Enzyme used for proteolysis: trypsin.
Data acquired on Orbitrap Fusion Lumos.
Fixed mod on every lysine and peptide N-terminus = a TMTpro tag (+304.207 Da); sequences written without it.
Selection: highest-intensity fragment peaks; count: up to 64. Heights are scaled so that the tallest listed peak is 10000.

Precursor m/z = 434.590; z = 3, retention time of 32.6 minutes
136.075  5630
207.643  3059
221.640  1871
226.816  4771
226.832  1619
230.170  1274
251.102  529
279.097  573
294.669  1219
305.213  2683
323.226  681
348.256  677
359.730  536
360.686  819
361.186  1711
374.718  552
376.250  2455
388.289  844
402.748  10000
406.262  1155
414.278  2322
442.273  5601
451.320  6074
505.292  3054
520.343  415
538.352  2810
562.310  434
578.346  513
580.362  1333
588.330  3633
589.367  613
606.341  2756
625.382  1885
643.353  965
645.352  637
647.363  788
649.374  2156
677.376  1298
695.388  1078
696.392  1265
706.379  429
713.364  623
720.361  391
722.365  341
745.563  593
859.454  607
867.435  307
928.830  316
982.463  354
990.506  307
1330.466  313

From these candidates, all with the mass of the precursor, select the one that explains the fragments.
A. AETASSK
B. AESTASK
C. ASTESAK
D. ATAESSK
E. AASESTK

AETASSK, option A. Counting the matched b and y ions gives 7 for A, 4 for B, 2 for C, 5 for D and 2 for E.

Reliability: 98%
Assigned peaks: 305.213 is intact tag | 348.256 is a1 | 376.250 is b1 | 451.320 is y1 | 505.292 is b2 | 520.343 is y2-H2O | 538.352 is y2 | 578.346 is a3 | 588.330 is b3-H2O | 606.341 is b3 | 625.382 is y3 | 677.376 is b4